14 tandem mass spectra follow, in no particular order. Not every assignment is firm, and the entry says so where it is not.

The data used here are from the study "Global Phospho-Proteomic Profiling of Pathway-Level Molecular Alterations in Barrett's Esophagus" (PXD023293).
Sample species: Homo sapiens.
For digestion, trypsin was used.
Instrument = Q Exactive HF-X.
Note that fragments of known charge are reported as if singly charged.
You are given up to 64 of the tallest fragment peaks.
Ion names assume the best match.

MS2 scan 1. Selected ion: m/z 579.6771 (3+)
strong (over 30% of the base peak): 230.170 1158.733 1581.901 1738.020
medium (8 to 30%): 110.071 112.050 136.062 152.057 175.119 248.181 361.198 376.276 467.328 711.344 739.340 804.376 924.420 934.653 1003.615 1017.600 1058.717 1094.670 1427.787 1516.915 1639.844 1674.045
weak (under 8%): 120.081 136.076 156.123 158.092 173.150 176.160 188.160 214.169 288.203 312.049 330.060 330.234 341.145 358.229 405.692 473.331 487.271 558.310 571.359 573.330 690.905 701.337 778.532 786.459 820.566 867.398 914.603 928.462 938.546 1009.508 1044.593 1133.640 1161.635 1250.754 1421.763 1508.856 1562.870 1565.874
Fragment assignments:
y1	376.276
y3	820.566
y4++	467.328
y7	1250.754
b1	358.229
b2	487.271
b3	558.310
b5	804.376
a1	330.234
tag ion	230.170
Proposed peptide: (+229.16)-QEAMDISK(+229.16)K(+229.16)
Confidence: very likely

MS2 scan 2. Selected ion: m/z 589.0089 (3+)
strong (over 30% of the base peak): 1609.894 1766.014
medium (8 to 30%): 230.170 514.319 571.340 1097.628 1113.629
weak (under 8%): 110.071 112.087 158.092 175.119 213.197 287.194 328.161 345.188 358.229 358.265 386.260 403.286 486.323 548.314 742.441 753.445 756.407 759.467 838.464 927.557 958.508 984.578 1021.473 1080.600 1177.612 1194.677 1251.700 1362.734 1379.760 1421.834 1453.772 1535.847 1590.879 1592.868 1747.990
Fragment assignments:
y1	175.119
y3	345.188
y5	759.467
y7	927.557
y8	984.578
y9	1097.628
y10	1194.677
y11	1251.700
y12	1379.760
b1	287.194
b2	386.260
b3	514.319
b4	571.340
b7	838.464
y1-NH3	158.092
y3-NH3	328.161
y5-NH3	742.441
y9-NH3	1080.600
y12-NH3	1362.734
a2	358.265
a3	486.323
int(P(+15.99)GPAGK(+229.16))	753.445
immonium R-NH3	112.087
tag ion	230.170
Proposed peptide: (+229.16)-GVQGPP(+15.99)GPAGK(+229.16)P(+15.99)GR
Confidence: likely

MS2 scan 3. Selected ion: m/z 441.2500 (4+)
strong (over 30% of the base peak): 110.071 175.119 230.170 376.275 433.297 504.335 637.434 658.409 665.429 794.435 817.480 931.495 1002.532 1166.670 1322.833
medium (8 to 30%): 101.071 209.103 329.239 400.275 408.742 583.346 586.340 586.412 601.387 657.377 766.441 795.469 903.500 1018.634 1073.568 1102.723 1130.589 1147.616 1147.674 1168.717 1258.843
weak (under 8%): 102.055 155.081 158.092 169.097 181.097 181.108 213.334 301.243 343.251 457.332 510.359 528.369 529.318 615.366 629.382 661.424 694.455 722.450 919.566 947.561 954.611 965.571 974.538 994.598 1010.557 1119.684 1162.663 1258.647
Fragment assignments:
y1	376.275
y2	433.297
y3	504.335
b1	343.251
b2	400.275
b3	529.318
b4	586.340
b5	657.377
b6	794.435
b7	931.495
b8	1002.532
b9	1073.568
b10	1130.589
b11	1258.647
y4-NH3	615.366
a5	629.382
a6	766.441
a7	903.500
a8	974.538
int(AH-CO)	181.108
int(AH)	209.103
immonium Q	101.071
immonium H	110.071
tag ion	230.170
Proposed peptide: (+229.16)-LGQ(+0.98)GAHHAAGQAGK(+229.16)
Confidence: near certain

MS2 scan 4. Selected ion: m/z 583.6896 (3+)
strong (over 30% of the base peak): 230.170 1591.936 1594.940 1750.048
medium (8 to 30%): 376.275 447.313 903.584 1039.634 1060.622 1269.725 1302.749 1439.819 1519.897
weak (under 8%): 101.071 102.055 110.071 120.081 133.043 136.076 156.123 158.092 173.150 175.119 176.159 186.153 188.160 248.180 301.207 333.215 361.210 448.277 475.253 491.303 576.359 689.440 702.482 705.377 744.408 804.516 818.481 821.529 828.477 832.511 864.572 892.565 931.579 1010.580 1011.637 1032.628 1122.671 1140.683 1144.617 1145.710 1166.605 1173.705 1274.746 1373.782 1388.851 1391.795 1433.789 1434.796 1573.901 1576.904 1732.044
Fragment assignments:
y1	376.275
y2	447.313
y3	576.359
y4	689.440
y5	818.481
y8	1388.851
b1	361.210
b2	475.253
b3	832.511
b4	931.579
b5	1060.622
b6	1173.705
b7	1302.749
b8	1373.782
a1	333.215
a3	804.516
a4	903.584
a5	1032.628
a6	1145.710
a7	1274.746
immonium E	102.055
tag ion	230.170
Proposed peptide: (+229.16)-MNK(+229.16)VELEAK(+229.16)
Confidence: near certain

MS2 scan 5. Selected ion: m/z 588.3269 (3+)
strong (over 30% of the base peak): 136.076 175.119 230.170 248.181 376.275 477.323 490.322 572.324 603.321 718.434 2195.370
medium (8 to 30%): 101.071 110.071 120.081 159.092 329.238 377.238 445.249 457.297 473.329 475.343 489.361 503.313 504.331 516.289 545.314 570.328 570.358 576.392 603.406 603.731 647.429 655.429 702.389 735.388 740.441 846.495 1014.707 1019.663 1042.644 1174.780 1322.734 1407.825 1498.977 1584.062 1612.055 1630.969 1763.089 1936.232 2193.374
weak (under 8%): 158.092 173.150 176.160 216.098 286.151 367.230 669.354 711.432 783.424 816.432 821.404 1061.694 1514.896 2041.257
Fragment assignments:
y1	175.119
y4	445.249
y5	516.289
y6	603.321
y7	702.389
y8	816.432
b1	377.238
b2	490.322
b3	603.406
b4	718.434
b5	846.495
y1-NH3	158.092
y2-NH3	286.151
immonium Q	101.071
immonium F	120.081
tag ion	230.170
Proposed peptide: (+229.16)-FILDQTNVSAAAQR
Confidence: near certain

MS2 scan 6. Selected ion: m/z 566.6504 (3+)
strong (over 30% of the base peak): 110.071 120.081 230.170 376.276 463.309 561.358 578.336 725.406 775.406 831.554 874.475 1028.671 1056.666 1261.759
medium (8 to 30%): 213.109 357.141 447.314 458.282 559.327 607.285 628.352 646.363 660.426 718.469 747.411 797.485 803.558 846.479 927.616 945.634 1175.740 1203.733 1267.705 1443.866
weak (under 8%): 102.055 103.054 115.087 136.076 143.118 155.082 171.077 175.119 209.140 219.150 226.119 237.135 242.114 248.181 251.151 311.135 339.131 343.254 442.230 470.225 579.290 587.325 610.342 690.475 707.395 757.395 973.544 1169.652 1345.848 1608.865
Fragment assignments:
y1	376.276
y2	463.309
y3	578.336
y4	725.406
b1	343.254
b2	458.282
b3	559.327
b4	646.363
b5	775.406
b6	874.475
b7	973.544
y4-H2O	707.395
b4-H2O	628.352
b5-H2O	757.395
a5	747.411
a6	846.479
immonium E	102.055
immonium F	120.081
tag ion	230.170
Proposed peptide: (+229.16)-LDTSEVVFN(+0.98)SK(+229.16)
Confidence: near certain

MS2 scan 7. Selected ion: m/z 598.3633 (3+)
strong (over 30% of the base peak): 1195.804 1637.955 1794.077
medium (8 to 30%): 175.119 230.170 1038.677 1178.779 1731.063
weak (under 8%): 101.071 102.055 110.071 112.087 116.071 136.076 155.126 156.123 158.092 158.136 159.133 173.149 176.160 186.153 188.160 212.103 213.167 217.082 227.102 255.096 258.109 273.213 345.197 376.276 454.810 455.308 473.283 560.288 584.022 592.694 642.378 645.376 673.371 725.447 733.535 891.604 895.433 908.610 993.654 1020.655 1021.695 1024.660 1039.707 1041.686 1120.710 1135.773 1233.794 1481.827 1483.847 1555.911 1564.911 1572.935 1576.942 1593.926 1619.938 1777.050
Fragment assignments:
y1	376.276
y2	733.535
y4	891.604
y6	1120.710
y7	1233.794
b1	345.197
b3	560.288
b4	673.371
a4	645.376
immonium Q	101.071
tag ion	230.170
Proposed peptide: (+229.16)-DTNIQTSAK(+229.16)K(+229.16)
Confidence: likely

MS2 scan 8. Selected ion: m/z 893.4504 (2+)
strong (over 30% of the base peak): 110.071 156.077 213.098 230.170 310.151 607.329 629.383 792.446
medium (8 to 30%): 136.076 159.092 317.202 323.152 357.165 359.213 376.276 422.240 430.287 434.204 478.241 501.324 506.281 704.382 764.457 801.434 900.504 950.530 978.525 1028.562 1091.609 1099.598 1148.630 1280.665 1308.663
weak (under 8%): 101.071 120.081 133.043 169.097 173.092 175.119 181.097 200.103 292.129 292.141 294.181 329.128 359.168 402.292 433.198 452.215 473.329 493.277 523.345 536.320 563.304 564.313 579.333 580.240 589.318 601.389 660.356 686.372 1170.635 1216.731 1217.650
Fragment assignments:
y1	156.077
y2	213.098
y3	310.151
y5	478.241
b1	317.202
b2	430.287
b3	501.324
b4	629.383
b5	792.446
b6	978.525
b7	1091.609
b8	1148.630
b9	1308.663
y3-H2O	292.141
a2	402.292
a3	473.329
a4	601.389
a6	950.530
a9	1280.665
int(PA)	169.097
int(AQ)	200.103
int(QY)	292.129
int(C(+57.02)PA)	329.128
immonium Q	101.071
immonium H	110.071
immonium C(cam)	133.043
immonium Y	136.076
immonium W	159.092
tag ion	230.170
Proposed peptide: (+229.16)-SIAQYWLGC(+57.02)PAPGH
Confidence: near certain

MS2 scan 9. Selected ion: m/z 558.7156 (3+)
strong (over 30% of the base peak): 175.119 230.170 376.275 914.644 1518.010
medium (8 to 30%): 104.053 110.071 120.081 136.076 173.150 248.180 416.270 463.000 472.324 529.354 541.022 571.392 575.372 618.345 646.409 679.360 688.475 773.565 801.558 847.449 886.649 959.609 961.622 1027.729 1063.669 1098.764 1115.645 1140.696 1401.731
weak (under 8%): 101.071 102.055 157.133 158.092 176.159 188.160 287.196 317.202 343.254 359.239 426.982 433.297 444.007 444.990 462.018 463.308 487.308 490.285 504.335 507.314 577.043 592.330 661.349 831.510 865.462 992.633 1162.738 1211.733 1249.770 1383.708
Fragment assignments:
y1	376.275
y2	504.335
y3	575.372
y4	646.409
b2	688.475
b3	801.558
b4	914.644
b5	1027.729
b6	1098.764
y2-NH3	487.308
a3	773.565
a4	886.649
immonium Q	101.071
tag ion	230.170
Proposed peptide: (+229.16)-TK(+229.16)LLIAAQK(+229.16) via the M+1 peak
Confidence: near certain

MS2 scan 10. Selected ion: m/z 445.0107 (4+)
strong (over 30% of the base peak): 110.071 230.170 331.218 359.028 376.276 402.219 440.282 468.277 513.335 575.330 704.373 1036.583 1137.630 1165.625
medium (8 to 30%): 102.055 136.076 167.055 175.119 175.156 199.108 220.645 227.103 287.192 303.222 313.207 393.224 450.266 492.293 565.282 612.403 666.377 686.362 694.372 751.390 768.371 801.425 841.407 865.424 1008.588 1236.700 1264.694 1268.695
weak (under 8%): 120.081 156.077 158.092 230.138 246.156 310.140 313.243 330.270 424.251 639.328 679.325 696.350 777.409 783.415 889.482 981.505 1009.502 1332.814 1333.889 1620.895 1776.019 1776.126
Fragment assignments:
y1	376.276
y2	513.335
y3	612.403
b1	287.192
b2	402.219
b3	565.282
b4	679.325
b5	1036.583
b6	1165.625
b7	1264.694
a5	1008.588
a6	1137.630
a7	1236.700
immonium E	102.055
immonium H	110.071
immonium Y	136.076
tag ion	230.170
Proposed peptide: (+229.16)-GDYNK(+229.16)EVHK(+229.16)
Confidence: near certain

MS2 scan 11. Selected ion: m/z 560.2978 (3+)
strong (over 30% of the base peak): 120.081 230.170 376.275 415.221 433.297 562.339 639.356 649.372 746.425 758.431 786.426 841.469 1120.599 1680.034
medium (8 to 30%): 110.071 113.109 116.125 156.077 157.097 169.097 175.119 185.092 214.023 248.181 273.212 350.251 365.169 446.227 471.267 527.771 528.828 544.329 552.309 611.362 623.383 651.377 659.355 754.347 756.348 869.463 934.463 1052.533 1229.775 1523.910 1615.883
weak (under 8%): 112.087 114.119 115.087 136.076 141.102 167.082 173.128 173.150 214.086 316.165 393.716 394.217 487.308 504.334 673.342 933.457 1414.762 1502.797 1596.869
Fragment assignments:
y1	376.275
y2	433.297
y3	562.339
y4	649.372
y5	746.425
b4	471.267
b6	639.356
b7	786.426
b7++	393.716
b8	933.457
y3-H2O	544.329
y11-CH4SO	1414.762
b8-CH4SO	869.463
a2	173.128
a6	611.362
a7	758.431
int(PAF)	316.165
immonium R-NH3	112.087
immonium F	120.081
tag ion	230.170
b7++ 13C	394.217
Proposed peptide: LSNRPAFM(+15.99)PSEGK(+229.16)
Confidence: near certain

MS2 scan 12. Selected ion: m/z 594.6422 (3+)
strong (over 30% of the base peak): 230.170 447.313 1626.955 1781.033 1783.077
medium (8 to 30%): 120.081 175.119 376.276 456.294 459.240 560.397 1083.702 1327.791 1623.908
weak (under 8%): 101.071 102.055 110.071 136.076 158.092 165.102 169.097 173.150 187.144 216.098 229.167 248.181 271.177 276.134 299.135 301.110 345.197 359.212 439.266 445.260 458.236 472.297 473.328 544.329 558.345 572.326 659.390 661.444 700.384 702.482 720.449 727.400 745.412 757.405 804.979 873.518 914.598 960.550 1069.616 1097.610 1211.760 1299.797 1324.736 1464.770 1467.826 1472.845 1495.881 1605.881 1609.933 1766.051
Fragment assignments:
y1	376.276
y2	447.313
y3	560.397
y4	661.444
b2	276.134
immonium Q	101.071
immonium E	102.055
immonium F	120.081
tag ion	230.170
Proposed peptide: FQEEADSVSQTLAK(+229.16)
Confidence: very likely

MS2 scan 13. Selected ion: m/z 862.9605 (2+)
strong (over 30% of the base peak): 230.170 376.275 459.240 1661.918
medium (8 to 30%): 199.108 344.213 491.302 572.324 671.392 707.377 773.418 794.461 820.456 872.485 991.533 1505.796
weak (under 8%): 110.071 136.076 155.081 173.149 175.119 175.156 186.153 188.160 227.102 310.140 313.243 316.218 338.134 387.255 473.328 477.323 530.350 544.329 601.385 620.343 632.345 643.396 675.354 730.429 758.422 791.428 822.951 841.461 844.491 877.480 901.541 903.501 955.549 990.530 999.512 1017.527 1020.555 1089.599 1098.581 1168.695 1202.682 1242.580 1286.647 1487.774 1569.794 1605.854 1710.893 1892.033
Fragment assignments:
y1	376.275
y2	491.302
y3	620.343
y4	707.377
y5	820.456
b1	344.213
b2	459.240
b3	572.324
b4	671.392
b5	758.422
y6-CH4SO	903.501
y7-CH4SO	990.530
y8-CH4SO	1089.599
y9-CH4SO	1202.682
b6-CH4SO	841.461
a1	316.218
a3	544.329
a4	643.396
a5	730.429
tag ion	230.170
Proposed peptide: (+229.16)-NDIVSM(+15.99)ISEDK(+229.16)
Confidence: near certain

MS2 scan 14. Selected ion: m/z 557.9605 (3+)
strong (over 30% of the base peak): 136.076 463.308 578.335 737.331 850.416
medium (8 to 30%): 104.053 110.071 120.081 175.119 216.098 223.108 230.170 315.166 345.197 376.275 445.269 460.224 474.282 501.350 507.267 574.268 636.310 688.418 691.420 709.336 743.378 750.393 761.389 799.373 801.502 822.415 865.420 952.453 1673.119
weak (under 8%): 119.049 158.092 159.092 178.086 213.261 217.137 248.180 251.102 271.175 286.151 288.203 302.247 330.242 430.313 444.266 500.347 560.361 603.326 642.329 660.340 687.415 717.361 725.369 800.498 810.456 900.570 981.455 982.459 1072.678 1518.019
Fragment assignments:
y1	376.275
y2	463.308
y3	578.335
y4	691.420
b1	345.197
b2	460.224
b4	574.268
b5	737.331
b6	850.416
b7	981.455
a5	709.336
a6	822.415
immonium M	104.053
immonium Y	136.076
tag ion	230.170
b7 13C	982.459
Proposed peptide: (+229.16)-N(+0.98)DGGYLMIDSK(+229.16)
Confidence: near certain